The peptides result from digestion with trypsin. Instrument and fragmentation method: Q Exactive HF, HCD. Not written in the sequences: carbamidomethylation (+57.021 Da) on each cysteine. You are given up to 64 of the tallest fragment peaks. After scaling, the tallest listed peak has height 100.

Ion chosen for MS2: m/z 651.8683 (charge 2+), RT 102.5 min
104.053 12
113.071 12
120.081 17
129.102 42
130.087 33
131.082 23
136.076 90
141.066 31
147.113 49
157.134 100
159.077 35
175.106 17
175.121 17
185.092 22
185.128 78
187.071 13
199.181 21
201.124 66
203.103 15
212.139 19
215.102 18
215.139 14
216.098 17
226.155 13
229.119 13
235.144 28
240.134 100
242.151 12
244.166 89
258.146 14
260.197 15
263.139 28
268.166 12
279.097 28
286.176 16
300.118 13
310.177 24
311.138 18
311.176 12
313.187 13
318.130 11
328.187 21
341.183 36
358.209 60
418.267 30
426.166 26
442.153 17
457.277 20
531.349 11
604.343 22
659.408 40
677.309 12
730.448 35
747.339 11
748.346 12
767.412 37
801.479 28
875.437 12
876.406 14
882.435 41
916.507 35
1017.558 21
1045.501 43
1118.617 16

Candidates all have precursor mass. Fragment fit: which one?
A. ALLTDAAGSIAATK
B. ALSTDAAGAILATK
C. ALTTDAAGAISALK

Selected: C, ALTTDAAGAISALK. Counting the matched b and y ions gives 3 for A, 3 for B and 12 for C.

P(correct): 99%
Peaks accounted for:
147.11	y1+
260.20	y2+
418.27	y4+
531.35	y5+
659.41	y7+
730.45	y8+
801.48	y9+
916.51	y10+
1017.56	y11+
1118.62	y12+
185.13	b2+
286.18	b3+
129.10	y1-H2O+
130.09	y1-NH3+
268.17	b3-H2O+
157.13	a2+
242.15	internal GAI
300.12	internal TTD-H2O
313.19	internal AGAI
318.13	internal TTD
Further peaks fit a co-eluting peptide: GTVYDYFVNPK [z=2] - b2+ 159.08, y2+ 244.17, b3+ 258.15, y3+ 358.21, y4+ 457.28, y5+ 604.34, y6+ 767.41, y7+ 882.44, y8+ 1045.50